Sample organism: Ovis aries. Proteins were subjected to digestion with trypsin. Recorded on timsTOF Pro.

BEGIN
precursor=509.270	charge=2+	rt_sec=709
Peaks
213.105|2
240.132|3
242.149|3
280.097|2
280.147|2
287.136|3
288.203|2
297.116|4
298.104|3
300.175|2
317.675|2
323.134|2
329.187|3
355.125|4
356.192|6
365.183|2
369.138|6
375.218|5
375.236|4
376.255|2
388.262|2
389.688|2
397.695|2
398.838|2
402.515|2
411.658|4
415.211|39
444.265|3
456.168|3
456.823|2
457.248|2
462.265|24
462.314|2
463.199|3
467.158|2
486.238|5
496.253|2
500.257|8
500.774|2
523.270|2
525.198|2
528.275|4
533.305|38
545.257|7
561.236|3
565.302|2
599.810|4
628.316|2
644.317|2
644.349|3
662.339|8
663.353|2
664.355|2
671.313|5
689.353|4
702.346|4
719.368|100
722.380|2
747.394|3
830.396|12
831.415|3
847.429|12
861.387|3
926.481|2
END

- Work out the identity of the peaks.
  [(242.149, "internal LQ"), (288.203, "y2"), (356.192, "b4"), (375.236, "y3"), (415.211, "y8-H2O++"), (462.265, "y4"), (500.257, "precursor-H2O++"), (533.305, "y5"), (662.339, "y6"), (702.346, "y7-NH3"), (719.368, "y7"), (830.396, "y8-NH3"), (847.429, "y8")]

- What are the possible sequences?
  GLQGEASSLR (0.99)

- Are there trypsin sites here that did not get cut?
  None were missed.

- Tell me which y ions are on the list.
  y2, y3, y4, y5, y6, y7 and y8.

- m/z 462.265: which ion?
  The peak at m/z 462.265 is the ion y4, which here means the last 4 residues (SSLR), charge 1+.